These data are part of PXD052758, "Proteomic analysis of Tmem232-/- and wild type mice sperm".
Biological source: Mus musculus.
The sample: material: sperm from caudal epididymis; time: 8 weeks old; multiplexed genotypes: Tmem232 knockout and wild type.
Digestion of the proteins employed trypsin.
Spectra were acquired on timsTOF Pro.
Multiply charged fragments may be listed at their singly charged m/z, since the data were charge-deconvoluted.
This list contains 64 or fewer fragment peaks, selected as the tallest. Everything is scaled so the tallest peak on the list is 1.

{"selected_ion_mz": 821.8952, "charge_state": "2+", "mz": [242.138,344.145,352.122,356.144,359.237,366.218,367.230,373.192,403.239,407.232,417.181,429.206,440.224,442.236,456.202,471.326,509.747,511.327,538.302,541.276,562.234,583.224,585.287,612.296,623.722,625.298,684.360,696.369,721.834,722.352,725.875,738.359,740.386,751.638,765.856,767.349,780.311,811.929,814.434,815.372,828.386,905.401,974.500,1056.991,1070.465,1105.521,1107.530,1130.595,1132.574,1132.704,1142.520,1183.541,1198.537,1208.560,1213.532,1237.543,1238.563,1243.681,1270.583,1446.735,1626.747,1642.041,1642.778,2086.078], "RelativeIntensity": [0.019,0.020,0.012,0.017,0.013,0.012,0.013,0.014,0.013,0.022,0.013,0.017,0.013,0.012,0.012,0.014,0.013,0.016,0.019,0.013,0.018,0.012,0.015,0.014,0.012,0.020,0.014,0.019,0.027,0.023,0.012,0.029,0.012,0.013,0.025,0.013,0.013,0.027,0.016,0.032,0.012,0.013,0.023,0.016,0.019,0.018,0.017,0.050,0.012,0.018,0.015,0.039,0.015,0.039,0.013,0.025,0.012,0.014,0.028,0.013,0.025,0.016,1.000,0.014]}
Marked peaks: 407.23 [y3] | 442.24 [b5-H2O] | 625.30 [y5] | 721.83 [y12(2+)] | 905.40 [y7-H2O] | 1070.47 [y8] | 1105.52 [b10] | 1183.54 [y9] | 1270.58 [y10] | 1642.78 [parent]
Peptide call: ISATSIFFESMPYK + a sodium ion in place of a proton (+21.982 Da) (site open)
Confidence: possible